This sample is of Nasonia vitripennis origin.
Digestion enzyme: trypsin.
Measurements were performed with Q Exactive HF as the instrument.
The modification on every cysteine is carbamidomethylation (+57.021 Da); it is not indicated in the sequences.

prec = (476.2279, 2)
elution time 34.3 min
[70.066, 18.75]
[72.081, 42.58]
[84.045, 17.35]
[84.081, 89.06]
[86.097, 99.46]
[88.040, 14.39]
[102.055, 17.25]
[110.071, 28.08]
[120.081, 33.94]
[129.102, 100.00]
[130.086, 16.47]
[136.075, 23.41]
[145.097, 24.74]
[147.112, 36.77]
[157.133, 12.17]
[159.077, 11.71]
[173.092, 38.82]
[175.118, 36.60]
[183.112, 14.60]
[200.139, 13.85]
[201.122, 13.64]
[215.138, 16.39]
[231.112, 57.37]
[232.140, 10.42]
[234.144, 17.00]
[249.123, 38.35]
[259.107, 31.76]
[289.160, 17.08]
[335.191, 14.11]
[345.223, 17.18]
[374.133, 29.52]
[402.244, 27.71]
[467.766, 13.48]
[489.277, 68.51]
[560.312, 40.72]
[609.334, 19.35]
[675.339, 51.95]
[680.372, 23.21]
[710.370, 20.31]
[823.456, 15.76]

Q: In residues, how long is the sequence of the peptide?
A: It has 8 residues.

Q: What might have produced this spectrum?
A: EFDASLNR
ID confidence: 0.99

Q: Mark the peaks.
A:
84.045 imm(E-H2O)
86.097 imm(L/I)
88.040 imm(D)
102.055 a1
120.081 imm(F)
175.118 y1
249.123 a2
259.107 b2-H2O
289.160 y2
374.133 b3-H2O
402.244 y3
489.277 y4
560.312 y5
675.339 y6

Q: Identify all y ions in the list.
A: y1, y2, y3, y4, y5 and y6.

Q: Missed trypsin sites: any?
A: Missed cleavages: none.

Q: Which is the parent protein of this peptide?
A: Microtubule-actin cross-linking factor 1 (A0A7M7Q4I4), residues 5260 to 5267.